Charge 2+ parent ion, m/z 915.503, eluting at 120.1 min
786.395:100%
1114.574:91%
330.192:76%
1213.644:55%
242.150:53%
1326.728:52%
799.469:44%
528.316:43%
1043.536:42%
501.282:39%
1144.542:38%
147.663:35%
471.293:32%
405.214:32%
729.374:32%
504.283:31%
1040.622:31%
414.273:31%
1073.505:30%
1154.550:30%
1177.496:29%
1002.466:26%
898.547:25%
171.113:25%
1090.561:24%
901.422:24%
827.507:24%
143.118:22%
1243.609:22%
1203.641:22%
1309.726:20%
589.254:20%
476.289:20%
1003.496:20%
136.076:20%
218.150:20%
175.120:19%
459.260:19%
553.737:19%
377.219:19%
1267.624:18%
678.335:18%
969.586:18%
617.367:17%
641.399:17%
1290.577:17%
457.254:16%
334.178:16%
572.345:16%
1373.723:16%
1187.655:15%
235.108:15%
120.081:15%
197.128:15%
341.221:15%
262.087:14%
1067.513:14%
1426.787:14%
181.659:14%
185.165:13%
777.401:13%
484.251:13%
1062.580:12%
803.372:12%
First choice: GLAYVLVAEDGTLGGPVAK (99%)
Mods: none | Elemental formula: C83H136N20O26 | Calculated monoisotopic mass: 1828.9935 Da | Explained intensity: 40% | Bond coverage: 13 of 18 | Protein's organism: Mycobacterium tuberculosis | Observed mass: 1828.991 Da
Fragment assignments:
| m/z | ion |
|---|---|
| 218.150 | y2 |
| 414.273 | y4 |
| 471.293 | y5 |
| 528.316 | y6 |
| 641.399 | y7 |
| 799.469 | y9 |
| 1043.536 | y11 |
| 1114.574 | y12 |
| 1213.644 | y13 |
| 1326.728 | y14 |
| 171.113 | b2 |
| 242.150 | b3 |
| 405.214 | b4 |
| 504.283 | b5 |
| 617.367 | b6 |
| 143.118 | a2 |
| 377.219 | a4 |
| 476.289 | a5 |
| 334.178 | internal-AYV |
| 136.076 | immonium Y |
Probable co-eluting peptide: NM(+15.99)ITGAAQMDGAILVVAATDGPMPQTR (3+, m/z 915.78): y1 175.120, b2 262.087, y4 501.282, y6 729.374, y7 786.395, b8 803.372, y8 901.422, y9 1002.466, y10 1073.505, y11 1144.542, b12 1177.496, y12 1243.609, b13 1290.577

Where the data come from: Sample: Mycobacterium tuberculosis H37Rv. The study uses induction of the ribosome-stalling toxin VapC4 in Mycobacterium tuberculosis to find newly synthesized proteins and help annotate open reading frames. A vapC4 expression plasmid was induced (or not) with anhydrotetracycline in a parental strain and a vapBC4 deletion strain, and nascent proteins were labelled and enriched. Digestion: trypsin. For these measurements the instrument was Orbitrap Eclipse.